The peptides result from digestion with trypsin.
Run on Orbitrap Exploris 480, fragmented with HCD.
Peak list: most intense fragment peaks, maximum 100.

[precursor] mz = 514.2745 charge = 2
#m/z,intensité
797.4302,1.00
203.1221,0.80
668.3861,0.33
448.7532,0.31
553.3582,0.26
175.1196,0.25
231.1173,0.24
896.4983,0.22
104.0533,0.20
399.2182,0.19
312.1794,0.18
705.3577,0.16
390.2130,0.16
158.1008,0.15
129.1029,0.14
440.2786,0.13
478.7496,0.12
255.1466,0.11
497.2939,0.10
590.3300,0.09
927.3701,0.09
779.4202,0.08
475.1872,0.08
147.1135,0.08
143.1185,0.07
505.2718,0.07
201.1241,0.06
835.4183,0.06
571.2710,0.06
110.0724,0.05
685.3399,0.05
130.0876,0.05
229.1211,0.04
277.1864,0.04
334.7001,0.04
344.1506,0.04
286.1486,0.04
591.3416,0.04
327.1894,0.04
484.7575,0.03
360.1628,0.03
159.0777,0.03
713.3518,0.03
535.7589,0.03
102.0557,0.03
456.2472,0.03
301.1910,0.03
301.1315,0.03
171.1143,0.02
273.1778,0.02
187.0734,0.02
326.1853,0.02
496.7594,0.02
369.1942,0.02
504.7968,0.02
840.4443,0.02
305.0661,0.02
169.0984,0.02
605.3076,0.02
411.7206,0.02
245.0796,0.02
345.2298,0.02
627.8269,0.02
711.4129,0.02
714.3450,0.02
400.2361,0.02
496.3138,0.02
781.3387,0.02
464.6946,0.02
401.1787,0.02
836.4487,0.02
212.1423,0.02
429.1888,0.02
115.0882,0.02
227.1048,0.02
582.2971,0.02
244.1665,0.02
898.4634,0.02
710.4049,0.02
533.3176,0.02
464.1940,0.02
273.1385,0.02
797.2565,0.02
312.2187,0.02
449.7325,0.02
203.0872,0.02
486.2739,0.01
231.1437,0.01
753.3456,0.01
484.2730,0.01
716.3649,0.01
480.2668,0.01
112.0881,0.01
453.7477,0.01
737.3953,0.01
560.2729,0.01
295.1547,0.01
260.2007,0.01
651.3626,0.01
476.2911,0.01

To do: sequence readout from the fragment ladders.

A neutral mass of 1026.534 Da follows from the precursor at m/z 514.2745 with charge 2+.

From the C-terminus, the y series, with water plus one proton (19.018) as its origin:
y1 175.1196: +156.1018 = R
y2 312.1794: +137.0598 = H
y3 440.2786: +128.0992 = K
y4 553.3582: +113.0796 = L/I
y5 668.3861: +115.0279 = D
y6 797.4302: +129.0441 = E
y7 896.4983: +99.0681 = V
Taking the last y ion from MH+ leaves 131.04 = M

b series from the N-terminal end, starting value H+ (1.007):
b2 231.1173: +230.1100 = tentatively E + T, or M + V, order unknown
b3 360.1628: +129.0455 = E
b4 475.1872: +115.0244 = D
b6 716.3649: +241.1777 = tentatively K + L/I, order unknown
Subtracting water and the last b ion from MH+: 293.17 = tentatively H + R, order unknown

Peptide matched to the spectrum: MVEDLKHR, computed mass 1026.528 Da. These steps cannot tell L from I.

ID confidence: 99%
Assignments: 175.1196 [y1], 312.1794 [y2], 440.2786 [y3], 553.3582 [y4], 277.1864 [y4^2+], 668.3861 [y5], 334.7001 [y5^2+], 797.4302 [y6], 399.2182 [y6^2+], 896.4983 [y7], 448.7532 [y7^2+], 231.1173 [b2], 360.1628 [b3], 475.1872 [b4], 716.3649 [b6], 295.1547 [y2-NH3], 651.3626 [y5-NH3], 326.1853 [y5-NH3^2+], 779.4202 [y6-H2O], 390.2130 [y6-H2O^2+], 835.4183 [b7-H2O], 203.1221 [a2], 505.2718 [parent-H2O^2+], 201.1241 [int(VE-CO)], 229.1211 [int(VE)], 245.0796 [int(ED)], 102.0557 [immonium E], 104.0533 [immonium M], 110.0724 [immonium H], 112.0881 [immonium R-NH3]